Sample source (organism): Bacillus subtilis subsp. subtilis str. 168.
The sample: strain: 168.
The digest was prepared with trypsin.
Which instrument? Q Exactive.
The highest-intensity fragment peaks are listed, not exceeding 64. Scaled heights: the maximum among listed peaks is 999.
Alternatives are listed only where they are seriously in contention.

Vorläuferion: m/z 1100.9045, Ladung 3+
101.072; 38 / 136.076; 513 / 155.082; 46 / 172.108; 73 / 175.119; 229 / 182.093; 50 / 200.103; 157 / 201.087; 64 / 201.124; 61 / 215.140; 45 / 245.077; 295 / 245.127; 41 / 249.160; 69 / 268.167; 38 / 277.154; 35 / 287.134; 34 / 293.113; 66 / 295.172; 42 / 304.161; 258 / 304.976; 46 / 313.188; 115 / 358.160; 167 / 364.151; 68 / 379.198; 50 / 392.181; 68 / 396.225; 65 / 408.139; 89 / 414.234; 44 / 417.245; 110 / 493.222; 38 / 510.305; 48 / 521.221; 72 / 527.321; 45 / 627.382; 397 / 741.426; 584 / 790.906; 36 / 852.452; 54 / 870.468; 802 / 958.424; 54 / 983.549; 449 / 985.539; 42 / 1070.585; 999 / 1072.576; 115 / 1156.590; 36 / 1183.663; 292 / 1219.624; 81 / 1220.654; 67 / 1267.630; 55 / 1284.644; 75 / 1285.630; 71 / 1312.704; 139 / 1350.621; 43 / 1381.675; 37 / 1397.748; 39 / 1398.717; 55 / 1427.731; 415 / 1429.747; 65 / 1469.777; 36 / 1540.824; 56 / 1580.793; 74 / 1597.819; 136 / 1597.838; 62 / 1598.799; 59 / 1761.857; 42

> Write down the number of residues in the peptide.
A total of 29 residues.

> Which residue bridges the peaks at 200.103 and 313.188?
Measured gap 113.085 versus residue mass 113.084: a match to leucine or isoleucine (L/I).

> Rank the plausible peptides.
QAITLLGYHSAELAEYIDELSLENPLIER
Reliability: 0.99

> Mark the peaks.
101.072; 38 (a1) / 136.076; 513 (Imm-Y) / 155.082; 46 (n/a) / 172.108; 73 (a2) / 175.119; 229 (y1) / 182.093; 50 (b2-18) / 200.103; 157 (b2) / 201.087; 64 (internal AE) / 201.124; 61 (internal LS) / 215.140; 45 (internal IT) / 245.077; 295 (internal DE) / 245.127; 41 (n/a) / 249.160; 69 (internal YI-28) / 268.167; 38 (n/a) / 277.154; 35 (internal YI) / 287.134; 34 (y2-17) / 293.113; 66 (internal EY) / 295.172; 42 (b3-18) / 304.161; 258 (y2) / 304.976; 46 (n/a) / 313.188; 115 (b3) / 358.160; 167 (internal IDE) / 364.151; 68 (internal AEY) / 379.198; 50 (n/a) / 392.181; 68 (internal YID) / 396.225; 65 (b4-18) / 408.139; 89 (n/a) / 414.234; 44 (b4) / 417.245; 110 (y3) / 493.222; 38 (n/a) / 510.305; 48 (n/a) / 521.221; 72 (internal EYID) / 527.321; 45 (b5) / 627.382; 397 (y5) / 741.426; 584 (y6) / 790.906; 36 (b15-17^2+) / 852.452; 54 (y14^2+) / 870.468; 802 (y7) / 958.424; 54 (n/a) / 983.549; 449 (y8) / 985.539; 42 (n/a) / 1070.585; 999 (y9) / 1072.576; 115 (n/a) / 1156.590; 36 (n/a) / 1183.663; 292 (y10) / 1219.624; 81 (n/a) / 1220.654; 67 (n/a) / 1267.630; 55 (b12-17) / 1284.644; 75 (b12) / 1285.630; 71 (n/a) / 1312.704; 139 (y11) / 1350.621; 43 (n/a) / 1381.675; 37 (n/a) / 1397.748; 39 (b13) / 1398.717; 55 (n/a) / 1427.731; 415 (y12) / 1429.747; 65 (n/a) / 1469.777; 36 (n/a) / 1540.824; 56 (y13) / 1580.793; 74 (b15-17) / 1597.819; 136 (b15) / 1597.838; 62 (n/a) / 1598.799; 59 (n/a) / 1761.857; 42 (n/a)

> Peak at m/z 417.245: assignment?
At m/z 417.245: y3, corresponding to the last 3 residues (IER), charge 1+.

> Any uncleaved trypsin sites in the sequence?
It has none.